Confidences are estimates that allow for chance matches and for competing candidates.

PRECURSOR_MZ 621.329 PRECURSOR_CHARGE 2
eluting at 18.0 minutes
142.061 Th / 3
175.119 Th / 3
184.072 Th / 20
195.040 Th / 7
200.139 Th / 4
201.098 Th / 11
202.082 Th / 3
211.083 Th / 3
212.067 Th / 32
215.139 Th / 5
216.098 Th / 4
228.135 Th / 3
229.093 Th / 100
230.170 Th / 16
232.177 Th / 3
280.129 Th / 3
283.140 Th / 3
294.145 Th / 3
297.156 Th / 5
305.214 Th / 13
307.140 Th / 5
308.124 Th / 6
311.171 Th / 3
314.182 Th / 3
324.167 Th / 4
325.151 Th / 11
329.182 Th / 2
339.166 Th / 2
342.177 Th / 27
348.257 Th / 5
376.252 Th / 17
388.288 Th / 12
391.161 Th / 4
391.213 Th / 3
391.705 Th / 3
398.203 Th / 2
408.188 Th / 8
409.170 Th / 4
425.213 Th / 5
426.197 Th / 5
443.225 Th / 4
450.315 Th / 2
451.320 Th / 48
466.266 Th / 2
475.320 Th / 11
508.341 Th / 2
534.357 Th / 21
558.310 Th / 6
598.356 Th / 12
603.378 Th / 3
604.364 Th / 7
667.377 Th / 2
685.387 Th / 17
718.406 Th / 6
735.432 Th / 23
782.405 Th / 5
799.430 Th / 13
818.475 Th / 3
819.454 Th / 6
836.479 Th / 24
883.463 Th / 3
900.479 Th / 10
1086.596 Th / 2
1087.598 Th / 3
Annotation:
| m/z | ion |
|---|---|
| 451.32 | y1 |
| 598.36 | y2 |
| 685.39 | y3 |
| 799.43 | y4 |
| 900.48 | y5 |
| 229.09 | b2 |
| 342.18 | b3 |
| 443.23 | b4 |
| 534.36 | y2-64 |
| 667.38 | y3-18 |
| 735.43 | y4-64 |
| 782.41 | y4-17 |
| 391.21 | y4-18(2+) |
| 391.71 | y4-17(2+) |
| 836.48 | y5-64 |
| 211.08 | b2-18 |
| 212.07 | b2-17 |
| 324.17 | b3-18 |
| 325.15 | b3-17 |
| 425.21 | b4-18 |
| 426.20 | b4-17 |
| 201.10 | a2 |
| 314.18 | a3 |
| 184.07 | internal NS-18 |
| 200.14 | internal NL-28 |
| 202.08 | internal NS |
| 215.14 | internal LT |
| 216.10 | internal TN |
| 228.14 | internal NL |
| 311.17 | internal NLT-18 |
| 329.18 | internal NLT |
| 305.21 | cleaved tag |
Candidate peptides:
1. NNLTNSM(+15.99)K(+304.21)	secure
PTMs: oxidation on M7 and a TMTpro tag on K8
Formula: C44[13C]7H89N13[15N]2O18S
Calculated mass: 1240.6406 Da
Intensity explained: 73%
Bonds covered: 6 of 7
Neutral mass: 1240.643 Da
Order not shown by the fragments: none

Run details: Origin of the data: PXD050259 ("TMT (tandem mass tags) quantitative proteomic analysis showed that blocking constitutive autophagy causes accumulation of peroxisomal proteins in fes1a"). Organism(s): Arabidopsis thaliana. Sample conditions: material: seedlings; medium: MS solid medium. For digestion, trypsin was used. Run on Q Exactive HF, fragmented with HCD.